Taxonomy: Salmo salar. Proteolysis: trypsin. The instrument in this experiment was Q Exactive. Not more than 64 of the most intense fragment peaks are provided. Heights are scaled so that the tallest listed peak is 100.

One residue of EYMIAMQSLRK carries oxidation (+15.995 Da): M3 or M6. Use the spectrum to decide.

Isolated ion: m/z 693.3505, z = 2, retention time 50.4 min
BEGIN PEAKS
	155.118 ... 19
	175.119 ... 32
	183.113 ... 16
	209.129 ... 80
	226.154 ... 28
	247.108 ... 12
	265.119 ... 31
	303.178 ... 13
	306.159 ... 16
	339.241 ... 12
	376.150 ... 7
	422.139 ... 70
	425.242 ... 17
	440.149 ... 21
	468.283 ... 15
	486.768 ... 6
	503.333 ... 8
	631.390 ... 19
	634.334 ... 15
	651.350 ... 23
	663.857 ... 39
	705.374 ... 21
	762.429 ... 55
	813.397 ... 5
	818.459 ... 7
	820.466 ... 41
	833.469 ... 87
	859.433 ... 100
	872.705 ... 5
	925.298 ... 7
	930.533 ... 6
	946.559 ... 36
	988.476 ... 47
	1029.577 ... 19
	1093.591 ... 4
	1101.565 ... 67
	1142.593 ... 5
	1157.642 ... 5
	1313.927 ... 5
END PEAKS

y6 at 762.429, y7 at 833.469 and y8 at 946.559 can be explained by M3 but not by M6. The peptide is EYM[Oxidation]IAMQSLRK, with the modification on M3.

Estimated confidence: 0.99
Peaks accounted for: 265.119 a2 | 376.150 b3-CH4SO | 422.139 b3-H2O | 440.149 b3 | 503.333 y4 | 631.390 y5 | 762.429 y6 | 833.469 y7 | 946.559 y8 | 1093.591 y9